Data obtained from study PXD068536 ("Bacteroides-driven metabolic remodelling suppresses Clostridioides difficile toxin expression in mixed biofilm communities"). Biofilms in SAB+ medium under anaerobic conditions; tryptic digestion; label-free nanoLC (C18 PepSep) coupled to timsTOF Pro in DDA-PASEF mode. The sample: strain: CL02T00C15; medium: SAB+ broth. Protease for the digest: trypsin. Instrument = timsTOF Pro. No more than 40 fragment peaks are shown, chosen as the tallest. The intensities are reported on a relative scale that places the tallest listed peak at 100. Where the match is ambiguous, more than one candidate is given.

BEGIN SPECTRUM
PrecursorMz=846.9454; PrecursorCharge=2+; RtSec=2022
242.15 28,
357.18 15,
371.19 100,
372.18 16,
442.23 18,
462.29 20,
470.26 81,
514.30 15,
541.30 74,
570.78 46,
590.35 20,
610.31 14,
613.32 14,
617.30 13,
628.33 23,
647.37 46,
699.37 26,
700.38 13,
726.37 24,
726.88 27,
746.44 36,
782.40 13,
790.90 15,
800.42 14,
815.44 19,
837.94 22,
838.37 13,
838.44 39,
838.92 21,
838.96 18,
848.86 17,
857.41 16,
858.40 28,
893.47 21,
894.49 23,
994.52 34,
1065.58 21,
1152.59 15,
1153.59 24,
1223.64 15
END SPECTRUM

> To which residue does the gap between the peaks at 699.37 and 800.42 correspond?
The gap is 101.05, which matches threonine (T), residue mass 101.05.

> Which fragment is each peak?
* 462.29 = y4
* 590.35 = y6
* 647.37 = y7
* 746.44 = y8
* 893.47 = y9
* 994.52 = y10
* 1065.58 = y11
* 1152.59 = y12
* 1223.64 = y13
* 726.37 = y15++
* 242.15 = b2
* 371.19 = b3
* 470.26 = b4
* 541.30 = b5
* 628.33 = b6
* 699.37 = b7
* 800.42 = b8
* 610.31 = b6-H2O
* 782.40 = b8-H2O
* 837.94 = p-H2O++
* 838.44 = p-NH3++
* 726.88 = y15++ isotope

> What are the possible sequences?
LQEVASATM[Oxidation]VGGATLTK (confidence 99%)

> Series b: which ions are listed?
b2, b3, b4, b5, b6, b7 and b8.

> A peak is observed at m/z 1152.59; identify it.
The signal at m/z 1152.59 corresponds to y12, namely the last 12 residues (SATMVGGATLTK), charge 1+.